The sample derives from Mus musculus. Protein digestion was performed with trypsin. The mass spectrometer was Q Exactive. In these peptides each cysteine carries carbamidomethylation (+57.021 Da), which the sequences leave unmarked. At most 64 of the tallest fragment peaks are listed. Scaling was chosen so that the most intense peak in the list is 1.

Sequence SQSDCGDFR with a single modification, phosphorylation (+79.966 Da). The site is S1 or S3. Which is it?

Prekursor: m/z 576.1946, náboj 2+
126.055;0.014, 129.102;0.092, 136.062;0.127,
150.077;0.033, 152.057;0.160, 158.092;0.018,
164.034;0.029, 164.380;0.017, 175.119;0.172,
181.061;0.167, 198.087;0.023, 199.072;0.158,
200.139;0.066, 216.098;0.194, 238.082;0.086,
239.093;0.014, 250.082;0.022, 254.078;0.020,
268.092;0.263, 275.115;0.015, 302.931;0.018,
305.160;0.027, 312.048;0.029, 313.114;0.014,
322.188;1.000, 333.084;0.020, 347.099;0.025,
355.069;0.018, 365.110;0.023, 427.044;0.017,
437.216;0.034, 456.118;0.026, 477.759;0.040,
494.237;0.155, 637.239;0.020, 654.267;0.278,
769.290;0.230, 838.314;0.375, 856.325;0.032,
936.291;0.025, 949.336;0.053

The answer is S3, corresponding to SQS(ph)DCGDFR. Take b2 at 216.098 and y7 at 936.291: this evidence fits S3 and not S1.

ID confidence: 99%
What each peak is: y1 175.119; y2 322.188; y3 437.216; y4 494.237; y5 654.267; y6 769.290; y7 936.291; b2 216.098; y1-NH3 158.092; y2-NH3 305.160; y5-NH3 637.239; y7-H3PO4 838.314; b2-H2O 198.087; b2-NH3 199.072; int DCG 333.084